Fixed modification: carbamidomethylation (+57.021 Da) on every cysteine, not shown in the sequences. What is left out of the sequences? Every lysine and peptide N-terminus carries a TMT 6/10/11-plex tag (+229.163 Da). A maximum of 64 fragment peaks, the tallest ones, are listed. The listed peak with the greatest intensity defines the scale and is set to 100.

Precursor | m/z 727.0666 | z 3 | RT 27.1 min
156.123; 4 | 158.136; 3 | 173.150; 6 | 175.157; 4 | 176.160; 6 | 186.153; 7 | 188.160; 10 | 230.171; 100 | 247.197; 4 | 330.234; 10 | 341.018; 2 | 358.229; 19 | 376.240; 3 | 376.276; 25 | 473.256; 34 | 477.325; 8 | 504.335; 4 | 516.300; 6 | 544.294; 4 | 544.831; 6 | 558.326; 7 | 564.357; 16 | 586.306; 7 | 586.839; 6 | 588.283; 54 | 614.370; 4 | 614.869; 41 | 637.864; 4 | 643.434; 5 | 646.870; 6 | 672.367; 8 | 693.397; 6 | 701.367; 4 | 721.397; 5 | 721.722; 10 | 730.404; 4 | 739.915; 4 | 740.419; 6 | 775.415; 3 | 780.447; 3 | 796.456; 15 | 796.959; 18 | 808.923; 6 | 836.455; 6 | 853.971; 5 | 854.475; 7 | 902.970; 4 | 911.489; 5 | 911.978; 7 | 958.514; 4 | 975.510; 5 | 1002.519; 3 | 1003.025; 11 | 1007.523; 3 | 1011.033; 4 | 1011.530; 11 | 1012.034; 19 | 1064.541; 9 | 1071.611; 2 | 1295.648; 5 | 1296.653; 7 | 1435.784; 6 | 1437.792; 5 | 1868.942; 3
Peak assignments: 376.276 y(1) | 477.325 y(2) | 564.357 y(3) | 693.397 y(4) | 836.455 y(5) | 1007.523 y(7) | 1064.541 y(8) | 739.915 y(10)++ | 796.456 y(11)++ | 853.971 y(12)++ | 911.489 y(13)++ | 358.229 b(1) | 473.256 b(2) | 588.283 b(3) | 701.367 b(4) | 558.326 b(6)++ | 586.839 b(7)++ | 672.367 b(9)++ | 902.970 y(13)-NH3++ | 330.234 a(1) | 721.397 precursor-NH3+++ | 230.171 whole tag | 740.419 y(10)++ M+1 | 796.959 y(11)++ M+1 | 854.475 y(12)++ M+1
Match: QDDLGKGGNE[Methyl]ESTK
Est. probability: 85%
Modified residues: methylation on E10; Elemental formula: C83[13C]12H158N21[15N]3O33; Calculated mass: 2178.1737 Da; Error: +2.0 ppm; Bond coverage: 11 of 13; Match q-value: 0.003; Precursor neutral mass: 2178.178 Da; Residues the ladder does not order: G5-K6, G8-N9

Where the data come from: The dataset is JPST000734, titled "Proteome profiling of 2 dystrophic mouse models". Organism(s): Mus musculus. The sample: strain: C57BL/6 background; material: tibialis anterior muscle; health: mixed: healthy and Duchenne muscular dystrophy models; time: 16 weeks of age; multiplexed genotypes: wild type, mdx, mdx52 (3 mice each); fraction: IEF fraction 47. Proteins were digested with trypsin. These are HCD spectra acquired on Q Exactive.